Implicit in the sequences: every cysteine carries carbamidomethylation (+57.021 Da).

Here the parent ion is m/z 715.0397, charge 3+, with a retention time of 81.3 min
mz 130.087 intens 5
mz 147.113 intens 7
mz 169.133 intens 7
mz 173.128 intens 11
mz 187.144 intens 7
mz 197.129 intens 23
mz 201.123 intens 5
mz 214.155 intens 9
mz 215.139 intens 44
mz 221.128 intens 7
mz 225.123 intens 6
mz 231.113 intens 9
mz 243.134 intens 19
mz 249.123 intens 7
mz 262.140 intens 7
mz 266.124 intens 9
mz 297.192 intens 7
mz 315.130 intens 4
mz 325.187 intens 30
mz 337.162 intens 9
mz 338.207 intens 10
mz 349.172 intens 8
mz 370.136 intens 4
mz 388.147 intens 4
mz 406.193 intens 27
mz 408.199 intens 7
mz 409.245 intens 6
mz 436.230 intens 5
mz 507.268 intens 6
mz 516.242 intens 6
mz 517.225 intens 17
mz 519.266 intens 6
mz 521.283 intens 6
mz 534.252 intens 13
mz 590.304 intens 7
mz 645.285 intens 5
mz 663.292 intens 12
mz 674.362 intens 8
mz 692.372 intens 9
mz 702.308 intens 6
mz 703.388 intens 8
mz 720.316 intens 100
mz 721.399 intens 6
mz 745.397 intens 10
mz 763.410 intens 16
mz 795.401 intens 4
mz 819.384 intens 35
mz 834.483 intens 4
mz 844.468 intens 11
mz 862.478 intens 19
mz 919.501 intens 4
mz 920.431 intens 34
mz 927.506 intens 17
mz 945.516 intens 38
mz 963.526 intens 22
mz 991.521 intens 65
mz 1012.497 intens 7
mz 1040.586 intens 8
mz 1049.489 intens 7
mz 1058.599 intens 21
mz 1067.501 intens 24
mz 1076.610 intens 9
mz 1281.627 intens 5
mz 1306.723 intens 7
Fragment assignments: 147.11 [y1 +K], 262.14 [y2 +D], 349.17 [y3 +S], 406.19 [y4 +G], 534.25 [y5 +Q], 663.29 [y6 +E], 720.32 [y7 +G], 819.38 [y8 +V], 920.43 [y9 +T], 1067.50 [y10 +F], 1281.63 [y12 +TI], 243.13 [b2 +EL], 692.37 [b7], 763.41 [b8 +A], 862.48 [b9 +V], 963.53 [b10 +T], 1076.61 [b11 +I], 130.09 [y1-NH3], 516.24 [y5-H2O], 517.23 [y5-NH3], 645.29 [y6-H2O], 702.31 [y7-H2O], 1049.49 [y10-H2O], 225.12 [b2-H2O], 338.21 [b3-H2O], 409.25 [b4-H2O], 674.36 [b7-H2O], 745.40 [b8-H2O], 844.47 [b9-H2O], 945.52 [b10-H2O], 1058.60 [b11-H2O], 1306.72 [b13-H2O], 215.14 [a2], 834.48 [a9], 173.13 [VT-CO internal], 201.12 [VT internal], 221.13 [FT-CO internal], 231.11 [FT-H2O internal], 249.12 [FT internal], 266.12 [AGH internal], 315.13 [GEQ internal], 337.16 [AAGH internal], 388.15 [QGSD internal]
Candidate sequences: {"ELLAAGHAVTIFTVGEQGSDK": "firm, 99%"}
Theoretical neutral mass: 2142.0957 Da | Share of listed intensity explained: 73% | From protein: NAD-dependent epimerase/dehydratase domain-containing protein (KK1_006846, A0A151U4L8) | Protein positions: 99-119 | Taxon: Cajanus cajan | Precursor neutral mass: 2142.097 Da

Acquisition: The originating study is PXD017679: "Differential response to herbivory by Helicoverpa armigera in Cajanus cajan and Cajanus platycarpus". The sample was taken from Cajanus cajan. The sample: material: leaf. Cleaved with trypsin. For these measurements the instrument was Q Exactive HF.